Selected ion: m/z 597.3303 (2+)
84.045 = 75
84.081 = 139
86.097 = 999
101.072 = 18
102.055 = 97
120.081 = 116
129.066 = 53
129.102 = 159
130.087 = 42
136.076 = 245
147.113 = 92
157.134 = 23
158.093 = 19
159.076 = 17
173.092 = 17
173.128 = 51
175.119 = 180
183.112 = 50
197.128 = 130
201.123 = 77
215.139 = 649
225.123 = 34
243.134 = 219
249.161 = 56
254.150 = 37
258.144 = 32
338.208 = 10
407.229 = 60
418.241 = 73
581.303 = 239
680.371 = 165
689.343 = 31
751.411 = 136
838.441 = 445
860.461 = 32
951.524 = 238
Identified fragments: {"y1 +R": 175.119, "y4 +ATA": 418.241, "y5 +Y": 581.303, "y6 +V": 680.371, "y7 +A": 751.411, "y8 +S": 838.441, "y9 +I": 951.524, "b2 +EI": 243.134, "y1-NH3": 158.093, "b2-H2O": 225.123, "b3-H2O": 338.208, "a1": 102.055, "a2": 215.139, "internal SA": 159.076, "internal AT": 173.092, "internal IS-CO": 173.128, "internal IS-H2O": 183.112, "internal IS": 201.123, "internal SAV": 258.144, "imm(E-H2O)": 84.045, "imm(L/I)": 86.097, "imm(Y)": 136.076}
Best hit: EIISAVYATAR (secure, 99%)
Chemical formula: C53H88N14O17 | Calculated monoisotopic mass: 1192.6452 Da | Cleavages seen: 7 of 10 | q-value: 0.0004 | Protein: Cyclic nucleotide-binding domain-containing protein (LMXM_33_4620, E9B5N9) | Position in protein: 782-792 | Organism: Leishmania mexicana | Observed mass: 1192.646 Da | Stretches of unproven order: E1-I2, A8-A10

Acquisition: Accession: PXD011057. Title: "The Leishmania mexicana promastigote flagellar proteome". The sample is from Leishmania mexicana MHOM/GT/2001/U1103. Experimental condition: run type: fraction series; time: promastigote stage; material: deflagellated cell bodies; extract: detergent-soluble (1% octylglucoside supernatant); fraction: gel slice 3. Cleavage enzyme: trypsin. Instrument of acquisition: Q Exactive.